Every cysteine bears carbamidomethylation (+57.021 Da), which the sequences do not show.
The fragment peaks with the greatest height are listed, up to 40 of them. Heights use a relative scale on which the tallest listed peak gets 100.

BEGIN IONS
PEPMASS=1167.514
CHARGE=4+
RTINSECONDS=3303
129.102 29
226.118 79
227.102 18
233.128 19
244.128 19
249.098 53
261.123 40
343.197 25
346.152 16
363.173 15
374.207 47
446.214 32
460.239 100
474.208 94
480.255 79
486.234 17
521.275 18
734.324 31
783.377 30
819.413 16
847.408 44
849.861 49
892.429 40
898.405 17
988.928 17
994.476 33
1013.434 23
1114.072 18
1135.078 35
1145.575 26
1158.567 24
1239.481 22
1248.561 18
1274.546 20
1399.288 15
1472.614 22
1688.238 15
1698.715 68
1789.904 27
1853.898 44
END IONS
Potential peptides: {"[Gln->pyro-Glu]-QHPQPYIFPDSPGGTSYERYDCYKVPEWCLDDWHPSEK": "90%"}
PTMs: cyclisation to pyroglutamate on the N-terminus
Chemical formula: C212H288N52O65S2
Calculated monoisotopic mass: 4666.0271 Da
Intensity explained: 66%
Bond coverage: 12 of 37
Protein: NADH dehydrogenase [ubiquinone] 1 beta subcomplex subunit 9 (NDUFB9, Q9Y6M9)
Protein positions: 75-112
Observed mass: 4666.027 Da
Peak labels:
mz,ion
129.10,y1-18
226.12,int PQ
227.10,int PE
233.13,int PY-28
249.10,b2
261.12,int PY
346.15,b3
374.21,int PYI
446.21,a4
460.24,y4
474.21,b4
486.23,int PQPY
521.28,int PYIF
734.32,b6
783.38,y6
819.41,a7
847.41,b7
849.86,y13^2
898.41,y7
994.48,b8
1013.43,y8
1472.61,y11
1698.72,y13

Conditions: Sample species: Homo sapiens. Recorded for this sample: clinical group: histologically normal; time: fetal; material: testis; extract: basic reversed-phase peptide fractionation; method: basic reversed-phase fractionation, LTQ Orbitrap Elite; fraction: 10. The protein sample was treated with trypsin for digestion. Fragmented by HCD.